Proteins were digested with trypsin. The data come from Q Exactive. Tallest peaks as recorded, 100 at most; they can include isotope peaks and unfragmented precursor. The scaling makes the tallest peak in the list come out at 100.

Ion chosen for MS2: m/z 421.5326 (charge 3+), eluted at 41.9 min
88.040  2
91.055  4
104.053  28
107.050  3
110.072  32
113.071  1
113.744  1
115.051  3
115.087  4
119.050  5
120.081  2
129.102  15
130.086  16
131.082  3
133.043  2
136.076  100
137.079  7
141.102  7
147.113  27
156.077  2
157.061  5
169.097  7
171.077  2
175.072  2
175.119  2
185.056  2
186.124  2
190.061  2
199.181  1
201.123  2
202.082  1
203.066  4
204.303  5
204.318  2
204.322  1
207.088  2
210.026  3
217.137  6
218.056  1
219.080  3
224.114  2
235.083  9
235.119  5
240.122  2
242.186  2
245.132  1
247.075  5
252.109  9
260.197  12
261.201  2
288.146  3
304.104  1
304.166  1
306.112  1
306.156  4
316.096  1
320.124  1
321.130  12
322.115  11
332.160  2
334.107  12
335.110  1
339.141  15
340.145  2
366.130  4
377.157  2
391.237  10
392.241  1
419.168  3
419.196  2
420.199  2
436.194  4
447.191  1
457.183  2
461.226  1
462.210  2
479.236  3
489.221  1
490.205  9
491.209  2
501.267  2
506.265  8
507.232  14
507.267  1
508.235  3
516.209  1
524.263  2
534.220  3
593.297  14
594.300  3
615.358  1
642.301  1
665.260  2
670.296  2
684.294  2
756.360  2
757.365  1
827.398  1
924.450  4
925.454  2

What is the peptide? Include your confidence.
1. SNHPAYSDMIK | very high

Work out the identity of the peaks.
88.040 imm. D | 104.053 imm. M | 110.072 imm. H | 129.102 y1-H2O | 130.086 y1-NH3 | 136.076 imm. Y | 137.079 imm. Y+i | 141.102 internal PA-CO | 147.113 y1 | 169.097 internal PA | 175.072 internal SD-CO | 185.056 b2-NH3 | 202.082 b2 | 203.066 internal SD | 217.137 internal MI-CO | 219.080 internal DM-CO | 224.114 internal NH-CO | 235.119 internal HP | 242.186 y2-H2O | 245.132 internal MI | 247.075 internal DM | 252.109 internal NH | 260.197 y2 | 261.201 y2+i | 288.146 y5-H2O²⁺ | 306.156 internal HPA | 316.096 internal SDM-H2O | 321.130 b3-H2O | 322.115 b3-NH3 | 332.160 internal PAY | 334.107 internal SDM | 335.110 internal SDM+i | 339.141 b3 | 340.145 b3+i | 366.130 internal YSD | 391.237 y3 | 392.241 y3+i | 419.168 b4-NH3 | 419.196 internal PAYS | 420.199 internal NHPA | 436.194 b4 | 447.191 internal SDMI | 479.236 a5 | 489.221 b5-H2O | 490.205 b5-NH3 | 491.209 b5-NH3+i | 506.265 y4 | 507.232 b5 | 507.267 y4+i | 508.235 b5+i | 534.220 internal PAYSD | 593.297 y5 | 594.300 y5+i | 642.301 a6 | 665.260 internal PAYSDM | 670.296 b6 | 756.360 y6 | 757.365 y6+i | 827.398 y7 | 924.450 y8 | 925.454 y8+i